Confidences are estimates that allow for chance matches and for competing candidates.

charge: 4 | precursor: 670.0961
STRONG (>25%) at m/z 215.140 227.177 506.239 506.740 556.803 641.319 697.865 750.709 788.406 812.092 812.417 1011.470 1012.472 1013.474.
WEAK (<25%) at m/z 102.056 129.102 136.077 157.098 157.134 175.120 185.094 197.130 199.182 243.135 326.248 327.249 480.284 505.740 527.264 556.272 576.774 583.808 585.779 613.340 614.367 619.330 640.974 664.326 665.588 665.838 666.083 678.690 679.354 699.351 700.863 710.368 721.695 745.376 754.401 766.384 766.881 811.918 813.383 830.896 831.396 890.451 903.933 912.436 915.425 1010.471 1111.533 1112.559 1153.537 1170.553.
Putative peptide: QAERLAEEGADILDIGGESTRPGHR 90%
Chemical formula: C110H181N37O41
Monoisotopic mass: 2676.3216 Da
Matched intensity: 16%
Bond coverage: 7 of 24
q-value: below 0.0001
Protein match: Dihydropteroate synthase (DEACI_0549, A0A8S0Y1S9)
Organism: Acididesulfobacillus acetoxydans
Fragment annotation: 102.056 -> immonium E, 175.120 -> y1+, 527.264 -> y10++, 576.774 -> b11-H2O++, 583.808 -> y11++, 585.779 -> b11++, 641.319 -> y12++, 665.588 -> p-H2O++++, 665.838 -> p-NH3++++, 697.865 -> y13++, 754.401 -> y14++, 811.918 -> y15++, 1170.553 -> b11+

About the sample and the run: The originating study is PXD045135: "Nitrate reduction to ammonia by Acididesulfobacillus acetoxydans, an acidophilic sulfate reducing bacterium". The sample is from Acididesulfobacillus acetoxydans. The sample: strain: DSM 29876; material: cells; medium: anoxic basal medium with glycerol and yeast extract; time: mid-exponential phase; treatment: nitrate as electron acceptor (20 mM nitrate). Protease for the digest: trypsin. Tandem mass spectra were obtained on Orbitrap Exploris 480 by means of HCD fragmentation.